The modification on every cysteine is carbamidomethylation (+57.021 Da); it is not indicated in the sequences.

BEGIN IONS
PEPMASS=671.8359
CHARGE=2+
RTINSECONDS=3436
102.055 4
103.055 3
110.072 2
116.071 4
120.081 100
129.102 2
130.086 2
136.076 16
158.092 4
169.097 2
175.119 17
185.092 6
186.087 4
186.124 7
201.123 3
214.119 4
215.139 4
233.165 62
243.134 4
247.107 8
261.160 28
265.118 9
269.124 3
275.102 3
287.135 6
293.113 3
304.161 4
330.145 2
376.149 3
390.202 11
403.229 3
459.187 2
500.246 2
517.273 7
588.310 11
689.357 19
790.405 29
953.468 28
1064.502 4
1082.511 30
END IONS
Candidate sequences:
- FLEYTTANVER	very high
PTMs: none
Molecular formula: C60H91N15O20
Theoretical neutral mass: 1341.6565 Da
Intensity explained: 92%
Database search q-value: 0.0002
Source protein: Bm6380 (Bma-mrg-1.2, A0A0K0JMY2)
Position in protein: 81-91
Taxon: Brugia malayi
Measured neutral mass: 1341.657 Da
Matched peaks: imm E at 102.055, imm F at 120.081, imm Y at 136.076, y1-NH3 at 158.092, y1 at 175.119, int. AN at 186.087, int. NV-CO at 186.124, int. NV at 214.119, int. LE-CO at 215.139, a2 at 233.165, int. LE at 243.134, int. YT-H2O at 247.107, b2 at 261.160, int. YT at 265.118, int. EY-H2O at 275.102, y2-NH3 at 287.135, int. EY at 293.113, y2 at 304.161, b3 at 390.202, y3 at 403.229, y4-NH3 at 500.246, y4 at 517.273, y5 at 588.310, y6 at 689.357, y7 at 790.405, y8 at 953.468, y9-H2O at 1064.502, y9 at 1082.511

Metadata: Taxonomy: Brugia malayi. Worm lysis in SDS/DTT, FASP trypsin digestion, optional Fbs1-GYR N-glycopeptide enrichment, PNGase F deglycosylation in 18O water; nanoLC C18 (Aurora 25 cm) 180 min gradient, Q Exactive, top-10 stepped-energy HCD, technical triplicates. The sample: material: microfilariae; time: microfilariae; treatment: PNGase F deglycosylation in 18O water; extract: total tryptic peptides (no enrichment). Protease for the digest: trypsin. Instrument: Q Exactive (fragmentation by HCD).